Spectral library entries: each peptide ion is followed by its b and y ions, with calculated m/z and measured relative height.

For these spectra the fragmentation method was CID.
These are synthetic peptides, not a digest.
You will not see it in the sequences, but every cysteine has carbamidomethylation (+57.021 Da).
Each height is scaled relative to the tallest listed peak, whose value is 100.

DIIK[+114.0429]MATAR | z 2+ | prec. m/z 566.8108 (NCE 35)
175.119 [7] "y1"
229.118 [15] "b2"
246.156 [8] "y2"
275.144 [1] "y5++"
342.202 [11] "b3"
347.204 [25] "y3"
358.194 [2] "b5++"
393.713 [2] "b6++"
396.213 [16] "y6++"
418.241 [22] "y4"
444.236 [8] "b7++"
452.755 [80] "y7++"
479.755 [5] "b8++"
509.297 [55] "y8++"
549.281 [100] "y5"
584.340 [9] "b4"
715.381 [10] "b5"
786.418 [15] "b6"
791.419 [38] "y6"
887.466 [6] "b7"
904.503 [11] "y7"
958.503 [7] "b8"

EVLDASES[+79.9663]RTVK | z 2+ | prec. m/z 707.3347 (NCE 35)
229.118 [17] "b2"
246.181 [8] "y2"
342.202 [7] "b3"
347.229 [5] "y3"
400.189 [5] "y6++"
457.229 [17] "b4"
479.224 [58] "y8++"
503.330 [16] "y4"
528.266 [14] "b5"
534.224 [7] "b9++"
536.737 [34] "y9++"
584.748 [17] "b10++"
593.279 [55] "y10++"
615.298 [18] "b6"
634.282 [18] "b11++"
642.813 [100] "y11++"
670.328 [41] "y5"
744.341 [10] "b7"
799.371 [7] "y6"
886.403 [31] "y7"
957.440 [46] "y8"
1067.441 [4] "b9"
1072.467 [8] "y9"
1168.488 [7] "b10"
1185.551 [5] "y10"
1267.557 [20] "b11"
1284.620 [2] "y11"

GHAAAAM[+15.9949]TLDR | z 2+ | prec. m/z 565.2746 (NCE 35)
175.119 [4] "y1"
195.088 [37] "b2"
266.125 [35] "b3"
290.146 [7] "y2"
337.162 [21] "b4"
403.230 [4] "y3"
408.199 [29] "b5"
468.234 [1] "y9++"
478.219 [1] "b10++"
479.236 [13] "b6"
504.278 [10] "y4"
536.764 [9] "y10++"
626.271 [7] "b7"
651.313 [14] "y5"
722.350 [48] "y6"
727.319 [3] "b8"
793.387 [52] "y7"
840.403 [7] "b9"
864.424 [61] "y8"
935.461 [100] "y9"
955.430 [12] "b10"

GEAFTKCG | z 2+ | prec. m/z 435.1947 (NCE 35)
187.071 [58] "b2"
233.110 [2] "y4++"
236.070 [35] "y2"
258.108 [33] "b3"
306.644 [4] "y5++"
317.663 [18] "b6++"
342.163 [9] "y6++"
364.165 [19] "y3"
397.679 [63] "b7++"
405.177 [29] "b4"
406.684 [11] "y7++"
465.213 [65] "y4"
506.225 [23] "b5"
612.281 [58] "y5"
634.320 [22] "b6"
683.318 [100] "y6"
794.350 [2] "b7"

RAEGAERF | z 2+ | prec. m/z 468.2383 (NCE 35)
166.086 [7] "y1"
228.146 [7] "b2"
261.637 [2] "y4++"
322.187 [45] "y2"
354.669 [1] "y6++"
357.188 [32] "b3"
385.699 [100] "b7++"
390.188 [3] "y7++"
414.210 [4] "b4"
451.230 [10] "y3"
485.247 [22] "b5"
522.267 [1] "y4"
579.289 [33] "y5"
614.289 [71] "b6"
708.331 [11] "y6"
779.368 [17] "y7"